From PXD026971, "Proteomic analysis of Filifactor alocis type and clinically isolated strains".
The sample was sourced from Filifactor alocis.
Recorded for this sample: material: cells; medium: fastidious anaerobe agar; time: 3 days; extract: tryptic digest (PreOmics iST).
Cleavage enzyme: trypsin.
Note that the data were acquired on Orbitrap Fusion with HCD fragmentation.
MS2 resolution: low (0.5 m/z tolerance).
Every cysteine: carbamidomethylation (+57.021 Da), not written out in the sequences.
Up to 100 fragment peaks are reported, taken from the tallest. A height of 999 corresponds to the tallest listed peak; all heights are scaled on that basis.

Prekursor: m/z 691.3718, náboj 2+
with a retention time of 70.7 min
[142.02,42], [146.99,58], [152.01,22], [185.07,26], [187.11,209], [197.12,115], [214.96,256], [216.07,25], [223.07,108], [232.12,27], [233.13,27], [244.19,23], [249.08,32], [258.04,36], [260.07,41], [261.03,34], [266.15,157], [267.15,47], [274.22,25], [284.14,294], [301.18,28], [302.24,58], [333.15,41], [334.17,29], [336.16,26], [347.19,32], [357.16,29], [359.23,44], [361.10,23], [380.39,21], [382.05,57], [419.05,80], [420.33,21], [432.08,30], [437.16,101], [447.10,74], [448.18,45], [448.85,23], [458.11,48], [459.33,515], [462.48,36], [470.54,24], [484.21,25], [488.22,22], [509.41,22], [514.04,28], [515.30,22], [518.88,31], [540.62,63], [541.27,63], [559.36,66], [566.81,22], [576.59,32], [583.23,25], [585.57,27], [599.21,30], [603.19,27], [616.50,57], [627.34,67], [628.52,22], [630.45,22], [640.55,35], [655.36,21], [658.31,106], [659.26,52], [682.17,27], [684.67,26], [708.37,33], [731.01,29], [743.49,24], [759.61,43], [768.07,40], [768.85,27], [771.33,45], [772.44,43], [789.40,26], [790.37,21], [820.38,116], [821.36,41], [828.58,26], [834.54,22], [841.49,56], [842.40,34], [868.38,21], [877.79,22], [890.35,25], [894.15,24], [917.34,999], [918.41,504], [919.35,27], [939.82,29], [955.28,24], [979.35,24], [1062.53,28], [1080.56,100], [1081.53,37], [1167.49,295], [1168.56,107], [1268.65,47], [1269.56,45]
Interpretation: ITSYPGFQEVLK
Conf.: 0.99
Modified residues: none | Chemical formula: C65H100N14O19 | Calculated mass: 1380.7289 Da | Precursor mass error: +0.1 ppm | Bonds covered: 9 of 11 | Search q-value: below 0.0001 | Protein: DJ-1 family protein (HMPREF0389_00673, D6GPQ0) | Location: 121-132 | Organism: Filifactor alocis | Order not shown by the fragments: G6-Q8
Peak assignments: 146.99: y1, 187.11: a2, 197.12: b2-H2O, 214.96: b2, 260.07: y2, 274.22: a3, 284.14: b3-H2O, 359.23: y3, 437.16: a4, 447.10: b4-H2O, 459.33: y8++, 488.22: y4, 599.21: y5-NH3, 820.38: y7, 821.36: y7 isotope, 917.34: y8, 918.41: y8 isotope, 1062.53: y9-H2O, 1080.56: y9, 1081.53: y9 isotope, 1167.49: y10, 1168.56: y10 isotope, 1268.65: y11, 1269.56: y11 isotope